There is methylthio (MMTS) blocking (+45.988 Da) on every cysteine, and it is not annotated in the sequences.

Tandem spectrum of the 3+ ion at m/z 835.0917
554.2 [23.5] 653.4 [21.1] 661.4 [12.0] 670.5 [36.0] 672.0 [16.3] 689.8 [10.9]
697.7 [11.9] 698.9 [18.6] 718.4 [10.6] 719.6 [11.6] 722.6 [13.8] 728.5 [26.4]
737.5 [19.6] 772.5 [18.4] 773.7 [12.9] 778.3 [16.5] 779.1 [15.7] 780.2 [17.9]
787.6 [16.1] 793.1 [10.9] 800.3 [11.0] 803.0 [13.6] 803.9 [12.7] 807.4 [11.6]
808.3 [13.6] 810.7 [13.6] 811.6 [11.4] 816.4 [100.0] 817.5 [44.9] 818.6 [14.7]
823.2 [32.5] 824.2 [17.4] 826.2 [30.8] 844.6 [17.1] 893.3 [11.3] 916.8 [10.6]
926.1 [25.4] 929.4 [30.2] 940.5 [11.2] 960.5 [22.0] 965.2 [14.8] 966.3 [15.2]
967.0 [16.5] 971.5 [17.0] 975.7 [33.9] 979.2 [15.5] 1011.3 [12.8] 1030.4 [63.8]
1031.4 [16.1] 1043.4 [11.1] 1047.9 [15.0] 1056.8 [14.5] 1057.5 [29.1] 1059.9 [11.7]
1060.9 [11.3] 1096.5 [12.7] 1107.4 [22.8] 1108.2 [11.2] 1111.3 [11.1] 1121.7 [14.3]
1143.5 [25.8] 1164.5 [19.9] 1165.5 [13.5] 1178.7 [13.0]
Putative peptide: DKIMTEEIFGPVLTIYVYEDK, probability 0.99
Modified residues: none
Elemental formula: C116H179N23O36S
Calculated monoisotopic mass: 2502.2604 Da
Protein: Multifunctional fusion protein (BEMITA_LOCUS764, A0A7S5HGP2)
Fragment assignments:
- 554.2: y4
- 653.4: y5
- 670.5: y11 2+
- 698.9: y12 2+
- 718.4: b6
- 737.5: b13 2+
- 772.5: y13 2+
- 816.4: y6
- 817.5: y6 13C
- 844.6: b15 2+
- 893.3: y15 2+
- 926.1: b16 2+
- 929.4: y7
- 960.5: b8
- 975.7: b17 2+
- 1030.4: y8
- 1031.4: y8 13C
- 1107.4: b9
- 1121.7: b19 2+ or y19-H2O 2+
- 1143.5: y9
- 1164.5: b10
- 1165.5: b10 13C

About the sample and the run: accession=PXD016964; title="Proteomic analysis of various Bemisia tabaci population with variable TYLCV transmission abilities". The sample was taken from Bemisia tabaci. Conditions of this sample: material: whole adult insects; medium: cotton seedlings. Peptides were generated by digestion with trypsin. Instrument = LTQ Orbitrap Velos. Fragment m/z values are accurate only to about 0.5.